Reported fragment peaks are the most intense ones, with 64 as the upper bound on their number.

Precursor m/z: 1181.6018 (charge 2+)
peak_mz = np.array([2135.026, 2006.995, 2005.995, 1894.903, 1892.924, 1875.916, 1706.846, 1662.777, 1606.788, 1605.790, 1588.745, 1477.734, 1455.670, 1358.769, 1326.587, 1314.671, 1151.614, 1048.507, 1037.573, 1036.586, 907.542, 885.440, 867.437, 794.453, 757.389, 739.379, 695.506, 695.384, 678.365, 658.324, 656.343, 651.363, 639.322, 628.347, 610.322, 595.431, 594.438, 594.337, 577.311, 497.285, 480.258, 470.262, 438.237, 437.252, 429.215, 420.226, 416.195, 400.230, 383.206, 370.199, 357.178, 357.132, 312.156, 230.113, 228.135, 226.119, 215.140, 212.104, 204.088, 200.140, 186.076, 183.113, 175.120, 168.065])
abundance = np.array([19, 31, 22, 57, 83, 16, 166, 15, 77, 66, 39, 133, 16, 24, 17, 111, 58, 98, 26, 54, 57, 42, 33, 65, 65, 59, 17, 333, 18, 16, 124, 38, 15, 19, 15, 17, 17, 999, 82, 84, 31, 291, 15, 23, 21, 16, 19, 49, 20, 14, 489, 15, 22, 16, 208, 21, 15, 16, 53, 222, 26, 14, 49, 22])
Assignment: [Carbamidomethyl]-AVELWTQYYDELVTPPPQR
How sure: 75%
Observed mass: 2361.189 Da
Assigned peaks: y1 (175.120) | y3 (400.230) | y4 (497.285) | y5 (594.337) | y6 (695.384) | y7 (794.453) | y8 (907.542) | y9 (1036.586) | y10 (1151.614) | y11 (1314.671) | y12 (1477.734) | y12^2 (739.379) | y13 (1605.790) | y14 (1706.846) | y15 (1892.924) | y16 (2005.995) | y17 (2135.026) | b2 (228.135) | b3 (357.178) | b4 (470.262) | b5 (656.343) | b6 (757.389) | b7 (885.440) | b8 (1048.507) | b10 (1326.587) | y3-NH3 (383.206) | y4-NH3 (480.258) | y5-NH3 (577.311) | y6-NH3 (678.365) | y13-NH3 (1588.745) | y15-NH3 (1875.916) | b7-H2O (867.437) | a2 (200.140) | a5 (628.347) | int. TQ-H2O (212.104) | int. PQ (226.119) | int. TQ (230.113) | int. WTQ (416.195) | int. PPPQ (420.226) | int. ELW (429.215) | y13 M+1 (1606.788) | y16 M+1 (2006.995)

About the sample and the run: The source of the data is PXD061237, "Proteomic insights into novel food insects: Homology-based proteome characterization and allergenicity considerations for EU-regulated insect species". Six edible insect species were profiled by nanoflow LC-MS/MS to build homology-based protein databases and detect allergens. The design compares species rather than treatments. Recorded for this sample: material: dried whole insect powder. The protease used was trypsin. Acquired on Q Exactive HF.